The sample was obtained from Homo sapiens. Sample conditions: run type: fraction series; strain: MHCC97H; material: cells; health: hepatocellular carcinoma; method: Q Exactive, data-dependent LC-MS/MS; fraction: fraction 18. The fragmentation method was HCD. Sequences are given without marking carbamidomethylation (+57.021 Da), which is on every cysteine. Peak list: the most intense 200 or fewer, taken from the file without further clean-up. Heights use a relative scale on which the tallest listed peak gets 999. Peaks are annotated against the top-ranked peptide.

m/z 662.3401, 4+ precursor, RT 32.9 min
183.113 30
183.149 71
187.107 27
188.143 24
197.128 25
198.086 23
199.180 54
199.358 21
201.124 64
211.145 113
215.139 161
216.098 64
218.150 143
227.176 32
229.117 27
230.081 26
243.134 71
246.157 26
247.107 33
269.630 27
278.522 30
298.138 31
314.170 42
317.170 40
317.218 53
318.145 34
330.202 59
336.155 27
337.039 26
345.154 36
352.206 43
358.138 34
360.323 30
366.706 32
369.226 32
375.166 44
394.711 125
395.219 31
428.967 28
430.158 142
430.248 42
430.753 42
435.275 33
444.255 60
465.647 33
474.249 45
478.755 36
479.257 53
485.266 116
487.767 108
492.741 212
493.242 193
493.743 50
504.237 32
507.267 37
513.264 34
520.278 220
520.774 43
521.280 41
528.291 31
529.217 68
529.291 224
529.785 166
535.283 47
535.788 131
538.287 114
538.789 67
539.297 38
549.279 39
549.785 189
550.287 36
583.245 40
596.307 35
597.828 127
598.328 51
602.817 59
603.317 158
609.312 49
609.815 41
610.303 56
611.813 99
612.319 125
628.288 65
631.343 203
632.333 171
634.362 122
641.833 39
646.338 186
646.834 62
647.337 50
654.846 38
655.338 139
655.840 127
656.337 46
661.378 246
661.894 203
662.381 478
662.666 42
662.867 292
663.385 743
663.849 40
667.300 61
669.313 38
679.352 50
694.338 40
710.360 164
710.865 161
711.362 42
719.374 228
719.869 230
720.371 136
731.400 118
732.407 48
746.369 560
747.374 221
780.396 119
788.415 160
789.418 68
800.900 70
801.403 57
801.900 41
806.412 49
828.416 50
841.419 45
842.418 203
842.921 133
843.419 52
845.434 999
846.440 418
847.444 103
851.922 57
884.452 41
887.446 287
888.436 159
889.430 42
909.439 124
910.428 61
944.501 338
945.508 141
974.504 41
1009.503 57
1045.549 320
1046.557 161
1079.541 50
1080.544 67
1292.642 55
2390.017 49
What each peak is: 218.150: y2 | 317.218: y3 | 631.343: y6 | 746.369: y7 | 845.434: y8 | 944.501: y9 | 1045.549: y10 | 211.145: b2 | 485.266: b4 | 243.134: b4^2 | 632.333: b5 | 731.400: b6 | 788.415: b7 | 394.711: b7^2 | 444.255: b8^2 | 974.504: b9 | 487.767: b9^2 | 538.287: b10^2 | 611.813: b11^2 | 655.338: b12^2 | 719.374: b13^2 | 800.900: b14^2 | 201.124: y2-NH3 | 828.416: y8-NH3 | 596.307: y11-NH3^2 | 478.755: b9-H2O^2 | 529.291: b10-H2O^2 | 602.817: b11-H2O^2 | 646.338: b12-H2O^2 | 710.360: b13-H2O^2 | 842.418: b15-H2O^2 | 183.149: a2 | 187.107: VS internal | 198.086: SQ-H2O internal | 216.098: SQ internal | 314.170: VVD internal | 318.145: STF-H2O internal | 336.155: STF internal | 430.158: DENA internal | 479.257: b9-H2O^2+i | 538.789: b10^2+i | 603.317: b11-H2O^2+i | 612.319: b11^2+i | 646.834: b12-H2O^2+i | 647.337: b12-H2O^2+2i | 655.840: b12^2+i | 656.337: b12^2+2i | 710.865: b13-H2O^2+i | 711.362: b13-H2O^2+2i | 719.869: b13^2+i | 720.371: b13^2+2i | 732.407: b6+i | 747.374: y7+i | 789.418: b7+i | 801.403: b14^2+i | 801.900: b14^2+2i | 842.921: b15-H2O^2+i | 843.419: b15-H2O^2+2i | 846.440: y8+i | 847.444: y8+2i | 945.508: y9+i | 1046.557: y10+i
Suggested sequence: PIHHFVGVSTFSQYTVVDENAVAK with an M+1 precursor (probable, 90%)
Elemental formula: C121H181N31O36 | Calculated mass: 2644.3286 Da | Explained intensity: 55% | Backbone bonds with an ion: 18 of 23 | From protein: Alcohol dehydrogenase 1C (ADH1C, P00326) | Protein positions: 137-160